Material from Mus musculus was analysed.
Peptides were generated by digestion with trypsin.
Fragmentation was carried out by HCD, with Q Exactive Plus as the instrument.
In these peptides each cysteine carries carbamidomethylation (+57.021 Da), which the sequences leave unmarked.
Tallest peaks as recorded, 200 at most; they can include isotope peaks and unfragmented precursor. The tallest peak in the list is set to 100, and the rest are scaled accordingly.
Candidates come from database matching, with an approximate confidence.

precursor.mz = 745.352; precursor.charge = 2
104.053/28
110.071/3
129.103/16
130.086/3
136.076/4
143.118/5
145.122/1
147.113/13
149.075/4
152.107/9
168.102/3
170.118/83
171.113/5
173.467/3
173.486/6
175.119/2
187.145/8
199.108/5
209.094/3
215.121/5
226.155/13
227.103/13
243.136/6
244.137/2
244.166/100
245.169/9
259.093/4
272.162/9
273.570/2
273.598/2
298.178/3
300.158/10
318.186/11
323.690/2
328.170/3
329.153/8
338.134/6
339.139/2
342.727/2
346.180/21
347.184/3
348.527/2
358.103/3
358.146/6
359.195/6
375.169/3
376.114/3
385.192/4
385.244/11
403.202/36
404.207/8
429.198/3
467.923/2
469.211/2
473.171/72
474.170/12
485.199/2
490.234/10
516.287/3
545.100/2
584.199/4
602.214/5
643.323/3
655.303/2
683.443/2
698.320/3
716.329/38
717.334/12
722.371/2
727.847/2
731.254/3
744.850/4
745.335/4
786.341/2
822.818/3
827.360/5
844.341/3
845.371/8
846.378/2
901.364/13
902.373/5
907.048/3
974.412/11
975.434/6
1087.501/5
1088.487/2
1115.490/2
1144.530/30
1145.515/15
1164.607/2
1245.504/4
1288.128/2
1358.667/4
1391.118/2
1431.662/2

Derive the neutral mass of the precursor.
Evaluating 2 × (m/z − 1.00728) gives 1488.689 Da.

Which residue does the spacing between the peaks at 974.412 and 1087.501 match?
Difference 113.089, in line with leucine or isoleucine (L/I) (residue mass 113.084).

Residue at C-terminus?
It is lysine (K).

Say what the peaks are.
147.113 (y1), 244.166 (y2), 359.195 (y3), 490.234 (y4), 716.329 (y6), 845.371 (y7), 974.412 (y8), 1087.501 (y9), 1144.530 (y10), 1358.667 (y11), 346.180 (b2), 403.202 (b3), 516.287 (b4), 129.103 (y1-H2O), 130.086 (y1-NH3), 226.155 (y2-H2O), 698.320 (y6-H2O), 827.360 (y7-H2O), 328.170 (b2-H2O), 329.153 (b2-NH3), 385.192 (b3-H2O), 318.186 (a2), 143.118 (internal-GL-CO), 171.113 (internal-GL), 199.108 (internal-EP-CO), 209.094 (internal-EP-H2O), 227.103 (internal-EP), 243.136 (internal-LE), 259.093 (internal-EE), 272.162 (internal-K[+86.0368]G), 300.158 (internal-GLE), 358.146 (internal-PEM), 385.244 (internal-K[+86.0368]GL), 429.198 (internal-GLEE), 473.171 (internal-PEMD), 104.053 (imm M), 244.137 (internal-LE isotope), 245.169 (y2 isotope), 347.184 (b2 isotope), 404.207 (b3 isotope), 474.170 (internal-PEMD isotope), 717.334 (y6 isotope), 846.378 (y7 isotope)

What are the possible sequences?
{"MK[+86.0368]GLEEPEMDPK": "90%"}